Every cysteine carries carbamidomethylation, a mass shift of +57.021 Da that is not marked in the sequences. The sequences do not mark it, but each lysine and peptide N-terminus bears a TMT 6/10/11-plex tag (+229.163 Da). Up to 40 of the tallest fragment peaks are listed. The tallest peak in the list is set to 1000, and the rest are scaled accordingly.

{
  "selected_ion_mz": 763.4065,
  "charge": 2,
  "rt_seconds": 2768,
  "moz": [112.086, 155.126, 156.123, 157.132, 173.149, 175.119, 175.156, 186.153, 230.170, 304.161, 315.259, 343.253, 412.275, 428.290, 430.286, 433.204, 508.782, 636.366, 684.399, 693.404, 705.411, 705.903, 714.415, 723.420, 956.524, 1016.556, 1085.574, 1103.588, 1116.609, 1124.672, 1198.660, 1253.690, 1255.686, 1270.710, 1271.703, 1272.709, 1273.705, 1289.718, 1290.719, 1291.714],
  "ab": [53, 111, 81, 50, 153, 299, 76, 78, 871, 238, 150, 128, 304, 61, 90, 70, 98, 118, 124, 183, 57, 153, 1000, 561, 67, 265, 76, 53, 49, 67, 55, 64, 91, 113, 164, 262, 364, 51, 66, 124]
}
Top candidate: IS(ph)PKEEER
Probability correct: 0.99
Modifications: phosphorylation on S2
Formula: C57[13C]8H111N14[15N]2O23P
Precursor error: +2.0 ppm
Matched intensity: 51%
From protein: Protein phosphatase 1 regulatory subunit 12A (PPP1R12A, O14974)
Position in protein: 421-428
Order taken from the database: P3-E5
Fragment ions: {"immonium R-17": 112.086, "y1": 175.119, "intact tag": 230.170, "y2": 304.161, "a1": 315.259, "b1": 343.253, "b2-98": 412.275, "y3": 433.204, "y6^2": 508.782, "prec-98^2": 714.415, "y6": 1016.556, "y7-98": 1085.574, "b6-98": 1124.672}

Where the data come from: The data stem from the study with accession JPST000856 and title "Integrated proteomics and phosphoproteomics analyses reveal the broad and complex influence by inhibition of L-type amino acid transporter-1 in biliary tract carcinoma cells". The sample comes from Homo sapiens. Recorded for this sample: strain: HuCCT1; material: biliary tract cancer cells; extract: IMAC phosphopeptide enrichment. Digested with trypsin. Data acquired on Q Exactive.